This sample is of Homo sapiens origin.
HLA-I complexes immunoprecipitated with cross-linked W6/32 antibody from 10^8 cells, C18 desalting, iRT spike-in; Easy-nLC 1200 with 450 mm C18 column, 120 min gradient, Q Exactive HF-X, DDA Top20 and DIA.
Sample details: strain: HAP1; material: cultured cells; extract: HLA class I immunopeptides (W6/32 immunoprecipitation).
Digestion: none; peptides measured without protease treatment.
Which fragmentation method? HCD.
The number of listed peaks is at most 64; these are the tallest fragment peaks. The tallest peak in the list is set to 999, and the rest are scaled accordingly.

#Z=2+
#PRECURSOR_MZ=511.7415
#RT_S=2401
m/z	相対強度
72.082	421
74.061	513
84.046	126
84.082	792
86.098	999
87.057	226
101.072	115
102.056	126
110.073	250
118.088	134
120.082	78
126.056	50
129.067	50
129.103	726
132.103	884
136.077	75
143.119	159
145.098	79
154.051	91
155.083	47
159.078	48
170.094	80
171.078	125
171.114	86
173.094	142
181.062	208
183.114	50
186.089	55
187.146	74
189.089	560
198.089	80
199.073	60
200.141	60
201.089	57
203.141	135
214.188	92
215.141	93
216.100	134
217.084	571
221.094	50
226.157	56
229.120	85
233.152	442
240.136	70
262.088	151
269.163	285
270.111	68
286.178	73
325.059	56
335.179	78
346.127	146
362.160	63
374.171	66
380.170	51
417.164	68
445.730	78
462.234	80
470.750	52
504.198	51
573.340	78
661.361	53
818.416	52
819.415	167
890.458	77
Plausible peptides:
1. SEEASSQATL | 99%
Modified residues: none
Mass error: +11.8 ppm
Share of listed intensity explained: 44%
Bond coverage: 6 of 9
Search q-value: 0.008
Observed mass: 1021.468 Da
Stretches of unproven order: S1-E2, S6-A8
Fragment annotation: 132.103: y1 | 233.152: y2 | 217.084: b2 | 346.127: b3 | 417.164: b4 | 504.198: b5 | 215.141: y2-H2O | 286.178: y3-H2O | 199.073: b2-H2O | 189.089: a2 | 374.171: internal-ASSQ | 74.061: imm(T) | 84.046: imm(E-H2O) | 86.098: imm(L/I) | 101.072: imm(Q) | 102.056: imm(E)